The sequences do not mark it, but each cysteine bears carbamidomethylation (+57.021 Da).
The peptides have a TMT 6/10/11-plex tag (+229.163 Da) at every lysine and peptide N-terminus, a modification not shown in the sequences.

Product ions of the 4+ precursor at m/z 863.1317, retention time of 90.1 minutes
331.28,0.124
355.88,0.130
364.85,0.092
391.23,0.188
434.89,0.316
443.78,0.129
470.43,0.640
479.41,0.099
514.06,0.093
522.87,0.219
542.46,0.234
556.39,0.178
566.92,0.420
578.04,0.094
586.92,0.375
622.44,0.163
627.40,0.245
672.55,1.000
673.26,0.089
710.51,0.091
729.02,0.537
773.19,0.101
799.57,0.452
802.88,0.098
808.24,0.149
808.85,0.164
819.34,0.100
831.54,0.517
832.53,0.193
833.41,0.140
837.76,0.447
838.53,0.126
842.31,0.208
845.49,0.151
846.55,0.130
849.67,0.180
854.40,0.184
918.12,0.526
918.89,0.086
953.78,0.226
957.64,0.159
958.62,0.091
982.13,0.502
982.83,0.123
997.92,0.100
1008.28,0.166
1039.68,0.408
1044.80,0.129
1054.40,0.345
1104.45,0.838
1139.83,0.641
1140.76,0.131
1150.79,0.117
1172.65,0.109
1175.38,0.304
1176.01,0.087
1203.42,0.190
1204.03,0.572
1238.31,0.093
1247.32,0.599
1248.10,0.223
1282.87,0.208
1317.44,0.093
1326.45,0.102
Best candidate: TPGAATASASGAAEDGACGCLPN[Deamidated]PGTFEECHR, 0.75 / other, 0.25
Precursor neutral mass: 3448.498 Da
Ions assigned:
331.28,0.124 <b1+>
355.88,0.130 <?>
364.85,0.092 <?>
391.23,0.188 <?>
434.89,0.316 <?>
443.78,0.129 <?>
470.43,0.640 <?>
479.41,0.099 <?>
514.06,0.093 <?>
522.87,0.219 <?>
542.46,0.234 <?>
556.39,0.178 <b4+>
566.92,0.420 <y9++>
578.04,0.094 <?>
586.92,0.375 <?>
622.44,0.163 <?>
627.40,0.245 <b5+>
672.55,1.000 <?>
673.26,0.089 <?>
710.51,0.091 <b6-H2O+>
729.02,0.537 <?>
773.19,0.101 <b16++>
799.57,0.452 <b7+ or b17-H2O++>
802.88,0.098 <y22+++>
808.24,0.149 <?>
808.85,0.164 <?>
819.34,0.100 <?>
831.54,0.517 <?>
832.53,0.193 <?>
833.41,0.140 <?>
837.76,0.447 <?>
838.53,0.126 <?>
842.31,0.208 <?>
845.49,0.151 <?>
846.55,0.130 <?>
849.67,0.180 <?>
854.40,0.184 <?>
918.12,0.526 <y15++>
918.89,0.086 <?>
953.78,0.226 <y16++>
957.64,0.159 <b9+>
958.62,0.091 <b9+ iso1>
982.13,0.502 <y17++>
982.83,0.123 <?>
997.92,0.100 <?>
1008.28,0.166 <y30+++>
1039.68,0.408 <y18++>
1044.80,0.129 <?>
1054.40,0.345 <?>
1104.45,0.838 <?>
1139.83,0.641 <y20++>
1140.76,0.131 <?>
1150.79,0.117 <?>
1172.65,0.109 <b12+>
1175.38,0.304 <y21++>
1176.01,0.087 <?>
1203.42,0.190 <y22++>
1204.03,0.572 <?>
1238.31,0.093 <?>
1247.32,0.599 <y23++ or y10+>
1248.10,0.223 <?>
1282.87,0.208 <y24++>
1317.44,0.093 <?>
1326.45,0.102 <y25++ or y11-H2O+>

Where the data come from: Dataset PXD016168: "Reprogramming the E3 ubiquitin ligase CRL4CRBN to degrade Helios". Material from Homo sapiens was analysed. Sample details: run type: fraction series; strain: Jurkat; material: cells; health: T-cell acute lymphoblastic leukemia cell line; time: 4 hours; tmt channels: vehicle (DMSO) x3, ALV1 1 µM, ALV2 1 µM; fraction: 12. Protease used: trypsin. Peptides were fragmented with CID and the spectra were recorded on Orbitrap Fusion Lumos. Fragment tolerance: 0.5 m/z.